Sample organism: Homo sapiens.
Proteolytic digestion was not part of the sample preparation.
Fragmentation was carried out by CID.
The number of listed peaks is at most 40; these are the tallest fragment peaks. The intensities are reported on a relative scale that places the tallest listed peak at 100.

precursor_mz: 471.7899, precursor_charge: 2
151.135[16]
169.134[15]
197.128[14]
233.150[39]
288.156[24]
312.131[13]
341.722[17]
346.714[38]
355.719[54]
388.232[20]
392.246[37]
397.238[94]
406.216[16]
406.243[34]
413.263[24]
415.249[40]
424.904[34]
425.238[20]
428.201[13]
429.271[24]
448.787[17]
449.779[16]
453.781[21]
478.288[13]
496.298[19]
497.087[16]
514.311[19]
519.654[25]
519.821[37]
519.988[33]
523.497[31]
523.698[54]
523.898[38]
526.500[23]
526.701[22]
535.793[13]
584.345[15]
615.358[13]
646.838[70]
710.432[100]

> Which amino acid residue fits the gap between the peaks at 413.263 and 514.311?
Gap 101.048: threonine (T), residue mass 101.048.

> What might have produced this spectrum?
1. GRAKTPVTL | confident, 99%

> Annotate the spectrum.
233.150 = y2; 429.271 = y4; 413.263 = b4; 514.311 = b5; 710.432 = b7; 355.719 = b7++; 406.243 = b8++; 496.298 = b5-H2O; 346.714 = b7-H2O++; 397.238 = b8-H2O++

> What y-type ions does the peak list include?
y2 and y4.

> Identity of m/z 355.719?
That's b7++ at m/z 355.719, in other words the first 7 residues (GRAKTPV), charge 2+.